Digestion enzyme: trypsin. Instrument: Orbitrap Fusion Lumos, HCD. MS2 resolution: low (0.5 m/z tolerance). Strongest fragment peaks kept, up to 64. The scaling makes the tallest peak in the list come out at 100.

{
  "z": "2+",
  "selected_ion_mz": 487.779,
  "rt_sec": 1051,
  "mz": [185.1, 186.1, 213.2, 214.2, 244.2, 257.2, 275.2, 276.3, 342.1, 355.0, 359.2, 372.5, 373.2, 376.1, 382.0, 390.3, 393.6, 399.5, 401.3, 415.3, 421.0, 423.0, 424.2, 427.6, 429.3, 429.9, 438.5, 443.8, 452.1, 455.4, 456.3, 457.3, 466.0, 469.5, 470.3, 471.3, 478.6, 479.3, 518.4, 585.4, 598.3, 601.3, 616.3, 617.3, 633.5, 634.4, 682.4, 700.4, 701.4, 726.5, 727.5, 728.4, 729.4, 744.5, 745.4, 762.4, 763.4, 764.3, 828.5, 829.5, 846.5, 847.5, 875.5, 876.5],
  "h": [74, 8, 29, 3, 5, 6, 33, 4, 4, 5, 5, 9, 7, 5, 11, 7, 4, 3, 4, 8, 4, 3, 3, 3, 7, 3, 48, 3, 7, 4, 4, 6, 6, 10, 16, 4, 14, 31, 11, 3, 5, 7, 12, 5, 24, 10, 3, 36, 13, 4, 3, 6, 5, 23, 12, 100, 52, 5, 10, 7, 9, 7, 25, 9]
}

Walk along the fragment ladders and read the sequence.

The uncharged mass of the precursor at m/z 487.779 (2+) is 973.543 Da.

For the y series, read from the C-terminus and start from water plus a proton (19.018):
y2 275.2: +256.2 = maybe K/Q + K/Q
y3 390.3: +115.1 = D
y4 518.4: +128.1 = K/Q
y5 633.5: +115.1 = D
y6 762.4: +128.9 = E
y7 875.5: +113.1 = L/I
Subtract the last y ion from the whole peptide (MH+): 99.1 = V

b ladder from the N-terminus, baseline proton = 1.007:
b2 213.2: +212.2 = a gap, perhaps D + P, or L/I + V
b4 457.3: +244.1 = a gap, perhaps D + E, or F + P, or L/I + M, or M(+15.99) + P
b5 585.4: +128.1 = K/Q
b6 700.4: +115.0 = D
b7 828.5: +128.1 = K/Q
Last b ion to whole peptide (MH+, less water): 128.0 = K/Q

The sequence assigned to this spectrum is VIEDKDKK, and its computed mass is 973.544 Da. Telling L from I or K from Q takes more than these masses.

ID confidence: secure
Marked peaks: y6 (762.4) | a2 (185.1) | y6+i (763.4) | y7^2 (438.5) | b6 (700.4) | y2 (275.2) | b2 (213.2) | y7 (875.5) | y5 (633.5) | y6-18 (744.5) | precursor-18^2 (478.6) | b6+i (701.4) | y5-17 (616.3) | y6^2 (382.0) | y4 (518.4) | b7 (828.5) | y5+i (634.4) | y7+i (876.5) | y3 (390.3) | b4 (457.3) | y5-17+i (617.3) | b6-18 (682.4) | b5 (585.4)